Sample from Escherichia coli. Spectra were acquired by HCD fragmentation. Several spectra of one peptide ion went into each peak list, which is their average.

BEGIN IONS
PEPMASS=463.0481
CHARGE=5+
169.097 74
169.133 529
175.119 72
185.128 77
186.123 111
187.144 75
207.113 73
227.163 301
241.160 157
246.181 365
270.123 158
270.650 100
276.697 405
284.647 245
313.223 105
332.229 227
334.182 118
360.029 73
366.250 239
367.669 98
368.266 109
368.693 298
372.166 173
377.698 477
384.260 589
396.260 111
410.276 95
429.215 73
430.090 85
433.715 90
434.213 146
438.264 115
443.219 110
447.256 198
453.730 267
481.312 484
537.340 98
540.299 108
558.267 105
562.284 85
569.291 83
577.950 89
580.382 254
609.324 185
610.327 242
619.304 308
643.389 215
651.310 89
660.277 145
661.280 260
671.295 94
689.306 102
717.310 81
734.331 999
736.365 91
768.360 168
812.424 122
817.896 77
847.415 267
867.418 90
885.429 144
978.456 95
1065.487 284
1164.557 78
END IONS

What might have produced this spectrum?
ALKAPVPVYAHVSMIN[Deamidated]GDDGKK [firm]

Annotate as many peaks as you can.
169.097	internal-AP
185.128	b2
186.123	internal-GK
241.160	b5(2+)
313.223	b3
332.229	y3
366.250	b4-H2O
367.669	y7(2+)
372.166	internal-YAH
384.260	b4
396.260	internal-KAPV
410.276	internal-LKAP
447.256	y4
481.312	b5
562.284	y5
577.950	y16(3+)
580.382	b6
619.304	y6
651.310	y12(2+)
717.310	y7-NH3
734.331	y7
768.360	y14(2+)
817.896	y15(2+)
847.415	y8
978.456	y9
1065.487	y10
1164.557	y11

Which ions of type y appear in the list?
y3, y4, y5, y6, y7, y8, y9, y10, y11, y12, y14, y15 and y16.

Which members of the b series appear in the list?
b2, b3, b4, b5 and b6.